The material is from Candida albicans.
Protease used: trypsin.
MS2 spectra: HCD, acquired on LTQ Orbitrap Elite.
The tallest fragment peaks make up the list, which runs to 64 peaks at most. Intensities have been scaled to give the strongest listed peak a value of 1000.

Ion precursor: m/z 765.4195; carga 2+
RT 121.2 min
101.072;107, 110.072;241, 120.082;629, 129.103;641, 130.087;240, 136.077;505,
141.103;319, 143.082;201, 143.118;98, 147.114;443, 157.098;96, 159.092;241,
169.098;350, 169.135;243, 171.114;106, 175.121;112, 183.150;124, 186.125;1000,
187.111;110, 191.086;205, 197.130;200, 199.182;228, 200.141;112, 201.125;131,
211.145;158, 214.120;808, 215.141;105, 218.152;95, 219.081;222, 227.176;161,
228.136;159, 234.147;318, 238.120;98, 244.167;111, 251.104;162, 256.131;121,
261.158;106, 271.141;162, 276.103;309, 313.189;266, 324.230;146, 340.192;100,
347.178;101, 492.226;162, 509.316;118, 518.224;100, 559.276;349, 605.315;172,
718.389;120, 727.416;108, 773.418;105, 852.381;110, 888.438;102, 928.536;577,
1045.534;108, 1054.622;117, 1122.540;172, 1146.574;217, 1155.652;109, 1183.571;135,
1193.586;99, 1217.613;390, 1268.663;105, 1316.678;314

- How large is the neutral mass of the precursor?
  1528.824 Da = 2 × (m/z − 1.00728).

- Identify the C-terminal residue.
  Lysine, i.e. K.

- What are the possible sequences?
  SMGVNLPIILC(+57.02)ANK
Posterior probability: 0.99

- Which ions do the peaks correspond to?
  [(129.103, "y1-H2O"), (130.087, "y1-NH3"), (147.114, "y1"), (191.086, "a2"), (219.081, "b2"), (261.158, "y2"), (276.103, "b3"), (492.226, "y4"), (605.315, "y5"), (928.536, "y8")]

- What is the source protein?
  Mitochondrial Rho GTPase 1 (GEM1, Q5ABR2), residues 155 to 168.

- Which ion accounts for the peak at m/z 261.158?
  m/z 261.158, ion y2, the last 2 residues (NK), charge 1+.